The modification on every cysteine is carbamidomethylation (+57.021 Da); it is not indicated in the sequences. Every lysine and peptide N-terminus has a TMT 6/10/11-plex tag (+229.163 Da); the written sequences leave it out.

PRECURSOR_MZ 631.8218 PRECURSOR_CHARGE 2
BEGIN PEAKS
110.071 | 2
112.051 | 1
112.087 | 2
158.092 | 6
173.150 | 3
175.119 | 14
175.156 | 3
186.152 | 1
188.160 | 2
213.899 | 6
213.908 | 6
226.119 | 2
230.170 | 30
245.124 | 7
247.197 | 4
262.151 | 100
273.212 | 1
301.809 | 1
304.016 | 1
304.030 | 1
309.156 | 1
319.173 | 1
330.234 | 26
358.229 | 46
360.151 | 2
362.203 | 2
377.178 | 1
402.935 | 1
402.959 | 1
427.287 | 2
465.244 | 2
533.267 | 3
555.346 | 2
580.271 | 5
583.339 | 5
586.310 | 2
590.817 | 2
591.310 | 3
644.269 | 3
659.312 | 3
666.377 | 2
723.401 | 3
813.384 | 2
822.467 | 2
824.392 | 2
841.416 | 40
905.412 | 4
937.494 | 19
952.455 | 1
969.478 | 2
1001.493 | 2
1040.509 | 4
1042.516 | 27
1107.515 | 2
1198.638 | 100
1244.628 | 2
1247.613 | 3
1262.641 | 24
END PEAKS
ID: QPGAM(+15.99)GVDSR (very high)
Molecular formula: C48[13C]4H88N15[15N]O18S
Calculated mass: 1261.6288 Da
Bond coverage: 6 of 9
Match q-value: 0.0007
Taxon: Homo sapiens
Order taken from the database: P2-A4, G6-V7
Annotated peaks: 262.15 is y2, 358.23 is b1, 841.42 is y9-CH4SO, 230.17 is tag ion, 330.23 is a1, 1262.64 is precursor, 937.49 is b8-CH4SO, 175.12 is y1, 245.12 is y2-NH3, 158.09 is y1-NH3, 583.34 is b4, 905.41 is y9, 533.27 is y5, 723.40 is b6-CH4SO, 226.12 is int. PGA, 427.29 is a2, 666.38 is b5-CH4SO, 360.15 is y3-NH3, 1001.49 is b8, 112.09 is immonium R-NH3, 822.47 is b7-CH4SO, 555.35 is a4, 377.18 is y3

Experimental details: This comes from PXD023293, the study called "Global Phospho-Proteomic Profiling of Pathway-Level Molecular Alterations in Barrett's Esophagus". The sample originates from Homo sapiens. Protein digestion was performed with trypsin. Mass spectrometer: Q Exactive HF-X. The peak lists were processed by MaxQuant, which moves fragments of known charge to their 1+ m/z.